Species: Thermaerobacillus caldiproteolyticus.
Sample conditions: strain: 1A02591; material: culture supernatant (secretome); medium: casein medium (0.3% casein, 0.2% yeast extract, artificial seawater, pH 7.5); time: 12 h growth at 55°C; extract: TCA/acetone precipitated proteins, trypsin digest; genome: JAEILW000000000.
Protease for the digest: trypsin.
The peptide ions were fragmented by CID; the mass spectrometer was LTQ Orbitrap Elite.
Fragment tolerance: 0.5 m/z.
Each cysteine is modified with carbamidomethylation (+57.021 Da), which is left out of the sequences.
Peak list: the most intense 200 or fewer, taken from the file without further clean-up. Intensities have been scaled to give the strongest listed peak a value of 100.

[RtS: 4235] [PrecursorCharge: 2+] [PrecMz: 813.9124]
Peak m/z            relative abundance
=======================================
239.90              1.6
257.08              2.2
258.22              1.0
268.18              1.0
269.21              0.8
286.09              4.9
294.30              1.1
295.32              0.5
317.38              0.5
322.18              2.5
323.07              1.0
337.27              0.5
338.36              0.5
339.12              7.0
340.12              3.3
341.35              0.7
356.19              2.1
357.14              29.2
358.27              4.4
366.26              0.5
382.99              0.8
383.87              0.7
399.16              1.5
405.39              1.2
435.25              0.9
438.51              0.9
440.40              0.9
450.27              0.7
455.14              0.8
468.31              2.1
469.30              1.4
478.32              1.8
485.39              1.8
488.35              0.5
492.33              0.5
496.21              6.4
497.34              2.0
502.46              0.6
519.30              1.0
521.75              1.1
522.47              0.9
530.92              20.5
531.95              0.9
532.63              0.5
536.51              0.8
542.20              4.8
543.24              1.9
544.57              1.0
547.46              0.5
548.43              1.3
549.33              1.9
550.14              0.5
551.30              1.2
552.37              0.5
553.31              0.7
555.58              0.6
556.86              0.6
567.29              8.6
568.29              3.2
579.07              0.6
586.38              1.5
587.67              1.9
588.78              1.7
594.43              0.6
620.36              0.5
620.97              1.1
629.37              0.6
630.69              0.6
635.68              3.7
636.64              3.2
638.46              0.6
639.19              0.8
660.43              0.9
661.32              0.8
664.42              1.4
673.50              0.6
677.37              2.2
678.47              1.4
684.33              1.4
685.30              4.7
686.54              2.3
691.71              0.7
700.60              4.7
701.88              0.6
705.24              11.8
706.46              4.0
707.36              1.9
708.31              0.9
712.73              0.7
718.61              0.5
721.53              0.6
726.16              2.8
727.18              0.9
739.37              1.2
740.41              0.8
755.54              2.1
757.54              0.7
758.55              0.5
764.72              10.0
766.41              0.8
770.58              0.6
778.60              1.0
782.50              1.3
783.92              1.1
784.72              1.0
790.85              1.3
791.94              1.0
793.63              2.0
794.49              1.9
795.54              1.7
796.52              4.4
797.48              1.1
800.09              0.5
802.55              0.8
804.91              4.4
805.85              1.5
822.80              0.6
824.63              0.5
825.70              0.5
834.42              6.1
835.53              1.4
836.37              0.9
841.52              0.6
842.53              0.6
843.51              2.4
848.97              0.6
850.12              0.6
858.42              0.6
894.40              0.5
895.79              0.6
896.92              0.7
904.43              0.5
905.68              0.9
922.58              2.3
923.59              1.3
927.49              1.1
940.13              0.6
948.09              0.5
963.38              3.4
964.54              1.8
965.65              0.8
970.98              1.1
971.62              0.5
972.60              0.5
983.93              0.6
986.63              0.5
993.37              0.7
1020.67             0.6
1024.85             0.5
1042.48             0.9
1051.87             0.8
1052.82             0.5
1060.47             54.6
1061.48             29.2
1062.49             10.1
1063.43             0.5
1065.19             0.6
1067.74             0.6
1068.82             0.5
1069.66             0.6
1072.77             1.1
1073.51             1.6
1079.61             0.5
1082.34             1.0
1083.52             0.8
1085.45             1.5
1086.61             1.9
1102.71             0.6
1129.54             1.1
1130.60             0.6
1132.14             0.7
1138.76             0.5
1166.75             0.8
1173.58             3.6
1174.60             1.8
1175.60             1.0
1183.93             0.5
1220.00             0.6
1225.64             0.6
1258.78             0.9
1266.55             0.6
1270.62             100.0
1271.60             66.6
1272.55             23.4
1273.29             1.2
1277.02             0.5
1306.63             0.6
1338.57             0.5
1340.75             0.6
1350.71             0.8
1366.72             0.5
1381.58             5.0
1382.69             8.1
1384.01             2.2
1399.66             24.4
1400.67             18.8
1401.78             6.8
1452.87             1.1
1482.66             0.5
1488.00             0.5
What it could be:
1) VKEPLPEEYGYFR	very strong
Modified residues: none
Molecular formula: C77H111N17O22
Calculated monoisotopic mass: 1625.8090 Da
Precursor error: +0.8 ppm
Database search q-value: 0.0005
From protein: Alanine dehydrogenase (HNR31_000555, A0A7W0BXA1)
Location: 73-85
Stretches of unproven order: G10-Y11, F12-R13
Identified fragments:
1270.62  y10
1271.60  y10 13C
1060.47  y8
1061.48  y8 13C
357.14  b3
1399.66  y11
530.92  y8++
1400.67  y11 13C
705.24  y5
764.72  y12++
567.29  b5
1382.69  y11-NH3
339.12  b3-H2O
834.42  y6
1381.58  y11-H2O
542.20  y4
804.91  p-H2O++
358.27  b3 13C
1173.58  y9
963.38  y7
568.29  b5 13C
322.18  y2
922.58  b8
468.31  y3-NH3
543.24  y4 13C
964.54  y7 13C
1174.60  y9 13C
835.53  y6 13C
923.59  b8 13C